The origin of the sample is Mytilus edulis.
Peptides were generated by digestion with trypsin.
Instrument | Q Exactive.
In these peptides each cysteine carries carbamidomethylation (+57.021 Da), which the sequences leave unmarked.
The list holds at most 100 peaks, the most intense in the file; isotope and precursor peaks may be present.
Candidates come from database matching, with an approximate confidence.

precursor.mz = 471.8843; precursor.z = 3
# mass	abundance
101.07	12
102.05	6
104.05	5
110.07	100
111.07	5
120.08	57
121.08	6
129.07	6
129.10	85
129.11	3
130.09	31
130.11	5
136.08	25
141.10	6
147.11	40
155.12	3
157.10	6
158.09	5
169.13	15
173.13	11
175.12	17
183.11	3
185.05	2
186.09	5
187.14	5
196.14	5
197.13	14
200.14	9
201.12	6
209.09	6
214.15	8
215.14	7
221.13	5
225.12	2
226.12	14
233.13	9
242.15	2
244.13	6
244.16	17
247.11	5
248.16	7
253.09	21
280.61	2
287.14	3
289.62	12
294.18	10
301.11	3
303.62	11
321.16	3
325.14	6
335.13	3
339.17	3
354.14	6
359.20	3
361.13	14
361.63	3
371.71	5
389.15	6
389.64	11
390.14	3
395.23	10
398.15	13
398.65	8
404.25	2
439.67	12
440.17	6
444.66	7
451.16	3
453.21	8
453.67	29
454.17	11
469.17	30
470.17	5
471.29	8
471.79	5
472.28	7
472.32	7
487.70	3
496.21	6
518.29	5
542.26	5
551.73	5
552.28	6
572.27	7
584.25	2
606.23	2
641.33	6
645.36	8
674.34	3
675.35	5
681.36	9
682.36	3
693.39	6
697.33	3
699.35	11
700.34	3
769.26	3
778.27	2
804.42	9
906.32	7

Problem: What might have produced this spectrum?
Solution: HDTN(+0.98)HDGQITFK
Estimated probability: 99%

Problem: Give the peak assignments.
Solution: 101.07 (imm. Q); 110.07 (imm. H); 111.07 (imm. H 13C); 120.08 (imm. F); 121.08 (imm. F 13C); 129.10 (y1-H2O); 130.09 (y1-NH3); 130.11 (y1-H2O 13C); 147.11 (y1); 158.09 (int(GQ-CO)); 186.09 (int(GQ)); 187.14 (int(IT-CO)); 197.13 (int(IT-H2O)); 214.15 (int(QI-CO)); 215.14 (int(IT)); 242.15 (int(QI)); 253.09 (b2); 294.18 (y2); 301.11 (int(DGQ)); 303.62 (b5^2); 354.14 (b3); 361.13 (b6^2); 361.63 (b6^2 13C); 389.64 (b7^2); 390.14 (b7^2 13C); 395.23 (y3); 444.66 (b8-H2O^2); 451.16 (b4-H2O); 453.67 (b8^2); 454.17 (b8^2 13C); 469.17 (b4); 470.17 (b4 13C); 551.73 (b10-H2O^2); 572.27 (y10-H2O^2); 606.23 (b5); 693.39 (y6); 778.27 (b7); 906.32 (b8)

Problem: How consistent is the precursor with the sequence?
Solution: Error in ppm: -0.7 (calculated m/z 471.8846).